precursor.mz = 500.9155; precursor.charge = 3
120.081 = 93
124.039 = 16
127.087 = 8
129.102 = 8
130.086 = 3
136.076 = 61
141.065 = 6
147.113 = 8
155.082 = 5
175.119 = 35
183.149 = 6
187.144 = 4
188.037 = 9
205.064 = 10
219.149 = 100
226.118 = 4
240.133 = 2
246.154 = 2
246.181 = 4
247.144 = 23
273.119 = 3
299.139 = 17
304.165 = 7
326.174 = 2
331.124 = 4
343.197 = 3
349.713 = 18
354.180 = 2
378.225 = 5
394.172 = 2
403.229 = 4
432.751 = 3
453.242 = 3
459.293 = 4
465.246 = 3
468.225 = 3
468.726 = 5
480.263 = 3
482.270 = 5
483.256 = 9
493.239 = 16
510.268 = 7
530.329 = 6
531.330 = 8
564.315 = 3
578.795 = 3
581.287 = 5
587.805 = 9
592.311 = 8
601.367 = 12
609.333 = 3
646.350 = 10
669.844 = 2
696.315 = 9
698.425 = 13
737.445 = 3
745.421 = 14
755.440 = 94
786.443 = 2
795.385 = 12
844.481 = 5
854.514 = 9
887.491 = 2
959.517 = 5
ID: YYGGTDVVDKVER
How sure: 99%
PTMs: none; Formula: C66H101N17O23; Calculated monoisotopic mass: 1499.7256 Da; Precursor error: -0.6 ppm; Bond coverage: 9 of 12; Precursor neutral mass: 1499.725 Da; Order taken from the database: G3-T5
Fragment assignments:
120.081 = 93 "unassigned"
124.039 = 16 "unassigned"
127.087 = 8 "unassigned"
129.102 = 8 "unassigned"
130.086 = 3 "unassigned"
136.076 = 61 "imm. Y"
141.065 = 6 "unassigned"
147.113 = 8 "unassigned"
155.082 = 5 "unassigned"
175.119 = 35 "y1"
183.149 = 6 "unassigned"
187.144 = 4 "unassigned"
188.037 = 9 "unassigned"
205.064 = 10 "unassigned"
219.149 = 100 "unassigned"
226.118 = 4 "unassigned"
240.133 = 2 "unassigned"
246.154 = 2 "unassigned"
246.181 = 4 "unassigned"
247.144 = 23 "unassigned"
273.119 = 3 "unassigned"
299.139 = 17 "a2"
304.165 = 7 "y2"
326.174 = 2 "unassigned"
331.124 = 4 "internal GGTD"
343.197 = 3 "internal VDK"
349.713 = 18 "unassigned"
354.180 = 2 "unassigned"
378.225 = 5 "unassigned"
394.172 = 2 "unassigned"
403.229 = 4 "y3"
432.751 = 3 "unassigned"
453.242 = 3 "unassigned"
459.293 = 4 "unassigned"
465.246 = 3 "unassigned"
468.225 = 3 "unassigned"
468.726 = 5 "unassigned"
480.263 = 3 "y8^2"
482.270 = 5 "unassigned"
483.256 = 9 "unassigned"
493.239 = 16 "unassigned"
510.268 = 7 "unassigned"
530.329 = 6 "unassigned"
531.330 = 8 "y4"
564.315 = 3 "unassigned"
578.795 = 3 "y11-H2O^2"
581.287 = 5 "unassigned"
587.805 = 9 "y11^2"
592.311 = 8 "unassigned"
601.367 = 12 "unassigned"
609.333 = 3 "unassigned"
646.350 = 10 "y5"
669.844 = 2 "unassigned"
696.315 = 9 "unassigned"
698.425 = 13 "unassigned"
737.445 = 3 "unassigned"
745.421 = 14 "y6"
755.440 = 94 "unassigned"
786.443 = 2 "unassigned"
795.385 = 12 "unassigned"
844.481 = 5 "y7"
854.514 = 9 "unassigned"
887.491 = 2 "unassigned"
959.517 = 5 "y8"

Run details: Digestion was done with trypsin. Recorded on Q Exactive HF.